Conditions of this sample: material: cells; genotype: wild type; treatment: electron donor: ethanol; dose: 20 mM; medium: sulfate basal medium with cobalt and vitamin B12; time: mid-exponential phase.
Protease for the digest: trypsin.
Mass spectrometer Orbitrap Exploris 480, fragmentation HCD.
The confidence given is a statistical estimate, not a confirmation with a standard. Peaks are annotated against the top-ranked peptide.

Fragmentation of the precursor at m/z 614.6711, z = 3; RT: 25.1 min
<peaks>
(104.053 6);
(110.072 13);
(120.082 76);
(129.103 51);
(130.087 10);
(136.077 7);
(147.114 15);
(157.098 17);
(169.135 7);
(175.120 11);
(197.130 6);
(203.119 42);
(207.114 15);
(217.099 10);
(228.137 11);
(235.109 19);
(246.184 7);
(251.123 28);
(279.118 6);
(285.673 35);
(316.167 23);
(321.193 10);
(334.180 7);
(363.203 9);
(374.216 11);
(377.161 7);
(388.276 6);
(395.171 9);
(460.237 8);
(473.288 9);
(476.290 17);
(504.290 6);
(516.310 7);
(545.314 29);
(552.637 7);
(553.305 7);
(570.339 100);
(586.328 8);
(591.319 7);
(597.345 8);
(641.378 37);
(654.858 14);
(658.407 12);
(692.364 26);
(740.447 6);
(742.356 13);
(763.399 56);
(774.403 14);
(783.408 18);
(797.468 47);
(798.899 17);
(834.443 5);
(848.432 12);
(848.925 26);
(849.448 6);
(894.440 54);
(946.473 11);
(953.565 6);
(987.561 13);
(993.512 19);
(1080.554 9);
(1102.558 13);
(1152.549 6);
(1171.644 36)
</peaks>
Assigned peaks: 129.103 is a2 | 136.077 is imm Y | 157.098 is b2 | 175.120 is y1 | 228.137 is b3 | 285.673 is y5 2+ | 321.193 is y6 2+ | 374.216 is y3 | 473.288 is y4 | 504.290 is b5 | 553.305 is y5-NH3 | 570.339 is y5 | 641.378 is y6 | 740.447 is y7 | 797.468 is y8 | 834.443 is y16-H2O 2+ | 946.473 is b9 | 953.565 is y10 | 1102.558 is b11
Best candidate: GVAYLQEQGVGVAPVAQR (prob. 99%)
Modifications: none
Calculated monoisotopic mass: 1840.9795 Da
Share of listed intensity explained: 34%
Protein: (Fe-S)-binding protein (C3Y92_10680, A0A4V0YQV9)
Precursor neutral mass: 1840.991 Da
Order taken from the database: G1-V2, Y4-L5, Q6-Q8, A16-Q17
Probable second peptide in the scan: FSVMATDISTR (2+, m/z 614.31): 235.109 is b2 | 334.180 is b3 | 363.203 is y3 | 476.290 is y4 | 591.319 is y5 | 692.364 is y6 | 763.399 is y7 | 894.440 is y8 | 993.512 is y9